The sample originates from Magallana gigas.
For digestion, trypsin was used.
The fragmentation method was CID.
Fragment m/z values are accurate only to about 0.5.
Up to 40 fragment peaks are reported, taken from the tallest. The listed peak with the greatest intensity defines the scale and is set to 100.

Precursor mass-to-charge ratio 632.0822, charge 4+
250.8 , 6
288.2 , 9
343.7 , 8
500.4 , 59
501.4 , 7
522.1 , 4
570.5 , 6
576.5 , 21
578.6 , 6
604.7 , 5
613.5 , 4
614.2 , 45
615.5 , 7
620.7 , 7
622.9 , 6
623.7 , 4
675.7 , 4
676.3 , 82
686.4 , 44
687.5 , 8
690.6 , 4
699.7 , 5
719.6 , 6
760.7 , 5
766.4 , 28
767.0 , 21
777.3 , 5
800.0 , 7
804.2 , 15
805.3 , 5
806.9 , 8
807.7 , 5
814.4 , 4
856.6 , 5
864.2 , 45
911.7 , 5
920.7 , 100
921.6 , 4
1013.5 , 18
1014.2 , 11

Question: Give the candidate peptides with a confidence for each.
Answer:
1. IRDENGEVSQELLDKIWPDLR (99%)

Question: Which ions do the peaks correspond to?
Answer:
* 250.8 = y4^2
* 288.2 = y2
* 500.4 = y4
* 501.4 = y4+i
* 576.5 = b15^3
* 578.6 = y9^2
* 614.2 = b16^3
* 676.3 = b17^3
* 686.4 = y5
* 687.5 = y5+i
* 699.7 = y11^2
* 800.0 = b14^2
* 806.9 = y13^2
* 814.4 = b7
* 856.6 = y14^2
* 864.2 = b15^2
* 920.7 = b16^2
* 1013.5 = b17^2

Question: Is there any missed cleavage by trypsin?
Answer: Cleavage did not occur after R2 and K15; the total is 2.

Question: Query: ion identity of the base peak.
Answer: At m/z 920.7: b16^2, corresponding to the first 16 residues (IRDENGEVSQELLDKI), charge 2+.